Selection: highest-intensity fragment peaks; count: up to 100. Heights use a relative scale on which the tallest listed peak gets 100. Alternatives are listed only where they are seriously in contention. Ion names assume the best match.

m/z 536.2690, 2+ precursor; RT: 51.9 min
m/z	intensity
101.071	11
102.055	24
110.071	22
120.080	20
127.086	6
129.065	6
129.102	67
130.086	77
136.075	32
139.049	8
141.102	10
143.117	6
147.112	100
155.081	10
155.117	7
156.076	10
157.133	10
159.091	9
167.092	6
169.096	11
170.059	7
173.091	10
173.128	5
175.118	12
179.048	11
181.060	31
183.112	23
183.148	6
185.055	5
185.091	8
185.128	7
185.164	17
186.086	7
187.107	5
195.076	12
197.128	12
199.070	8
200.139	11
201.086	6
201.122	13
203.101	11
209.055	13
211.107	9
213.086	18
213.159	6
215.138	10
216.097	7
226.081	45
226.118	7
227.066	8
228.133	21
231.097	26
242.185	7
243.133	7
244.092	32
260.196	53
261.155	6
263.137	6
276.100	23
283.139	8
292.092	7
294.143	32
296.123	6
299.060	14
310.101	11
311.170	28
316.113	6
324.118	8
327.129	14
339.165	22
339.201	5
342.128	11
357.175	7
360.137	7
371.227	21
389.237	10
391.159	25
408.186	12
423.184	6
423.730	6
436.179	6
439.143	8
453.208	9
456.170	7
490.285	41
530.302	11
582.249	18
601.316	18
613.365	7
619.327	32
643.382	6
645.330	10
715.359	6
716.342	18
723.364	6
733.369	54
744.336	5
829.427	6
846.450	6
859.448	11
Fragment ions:
y(1) +K 147.11
y(2) +I 260.20
y(3) +E 389.24
y(4) +T 490.29
y(5) +E 619.33
y(6) +N 733.37
y(7) +L 846.45
y(7)++ 423.73
b(2) +[-17.0265]-QN 226.08
b(3) +L 339.17
b(4) +N 453.21
b(5) +E 582.25
y(1)-H2O 129.10
y(1)-NH3 130.09
y(2)-H2O 242.19
y(3)-H2O 371.23
y(5)-H2O 601.32
y(6)-H2O 715.36
y(6)-NH3 716.34
y(7)-NH3 829.43
b(2)-NH3 209.06
b(4)-NH3 436.18
a(3) 311.17
internal ETE-H2O 342.13
internal LNE 357.18
internal ETE 360.14
immonium Q 101.07
immonium E 102.06
First choice: [-17.0265]-QNLNETEIK [0.99]
Molecular formula: C45H74N12O18
Calculated mass: 1070.5244 Da
Mass error: -0.9 ppm
Bonds covered: 7 of 8
Observed mass: 1070.523 Da

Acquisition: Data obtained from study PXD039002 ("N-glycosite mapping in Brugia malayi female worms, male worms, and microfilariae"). Sample origin: Brugia malayi. Sample details: material: microfilariae; time: microfilariae; treatment: PNGase F deglycosylation in 18O water; extract: total tryptic peptides (no enrichment). Digest: trypsin. How were the spectra acquired? On Q Exactive, using HCD.